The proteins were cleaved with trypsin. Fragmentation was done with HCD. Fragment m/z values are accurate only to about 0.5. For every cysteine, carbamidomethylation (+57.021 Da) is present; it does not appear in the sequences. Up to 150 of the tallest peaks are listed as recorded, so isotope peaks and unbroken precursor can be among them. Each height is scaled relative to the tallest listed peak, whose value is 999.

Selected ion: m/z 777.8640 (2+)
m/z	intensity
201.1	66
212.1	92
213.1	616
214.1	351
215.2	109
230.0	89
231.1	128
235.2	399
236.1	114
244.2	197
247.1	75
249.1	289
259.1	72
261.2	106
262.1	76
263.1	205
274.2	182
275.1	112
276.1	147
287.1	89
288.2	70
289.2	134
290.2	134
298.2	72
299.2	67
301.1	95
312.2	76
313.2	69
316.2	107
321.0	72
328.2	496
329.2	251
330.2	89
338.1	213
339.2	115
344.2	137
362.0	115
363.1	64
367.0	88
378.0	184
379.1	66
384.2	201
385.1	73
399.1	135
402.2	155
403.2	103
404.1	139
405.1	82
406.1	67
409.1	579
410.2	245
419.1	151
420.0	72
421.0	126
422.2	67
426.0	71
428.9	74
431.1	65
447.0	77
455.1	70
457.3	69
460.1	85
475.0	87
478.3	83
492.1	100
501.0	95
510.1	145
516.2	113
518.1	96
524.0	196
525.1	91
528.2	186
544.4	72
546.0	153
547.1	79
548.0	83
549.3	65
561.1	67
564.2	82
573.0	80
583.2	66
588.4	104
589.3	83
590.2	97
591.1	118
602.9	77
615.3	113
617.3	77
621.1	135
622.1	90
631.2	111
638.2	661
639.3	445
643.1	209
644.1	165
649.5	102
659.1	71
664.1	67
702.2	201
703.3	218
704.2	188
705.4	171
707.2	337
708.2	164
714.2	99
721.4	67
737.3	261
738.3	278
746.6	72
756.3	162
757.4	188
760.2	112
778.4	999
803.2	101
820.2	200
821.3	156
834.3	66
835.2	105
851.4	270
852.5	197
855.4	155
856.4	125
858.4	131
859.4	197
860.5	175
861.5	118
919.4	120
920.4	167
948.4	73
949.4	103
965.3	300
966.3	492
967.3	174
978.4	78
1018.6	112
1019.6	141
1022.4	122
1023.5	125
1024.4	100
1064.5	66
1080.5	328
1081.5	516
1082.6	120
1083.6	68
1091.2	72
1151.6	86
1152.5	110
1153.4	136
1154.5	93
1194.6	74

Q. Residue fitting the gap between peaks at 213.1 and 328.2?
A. The match is aspartate (D): gap 115.1, residue mass 115.0.

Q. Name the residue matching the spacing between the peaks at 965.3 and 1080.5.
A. Gap of 115.2 observed, consistent with residue mass 115.0 for aspartate (D).

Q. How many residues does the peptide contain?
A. Residues: 13.

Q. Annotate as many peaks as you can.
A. 338.1 is y2 +YR, 409.1 is y3 +A, 638.2 is y5 +ND, 737.3 is y6 +V, 851.4 is y7 +N, 965.3 is y8 +N, 1080.5 is y9 +D, 213.1 is b2 +LV, 328.2 is b3 +D, 590.2 is b5 +FD

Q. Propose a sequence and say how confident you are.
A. {"LVDFDNNVNDAYR": "near certain"}

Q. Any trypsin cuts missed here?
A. Zero.

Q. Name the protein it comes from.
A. ESX secretion system protein YueB (yueB, O32101), residues 616 to 628.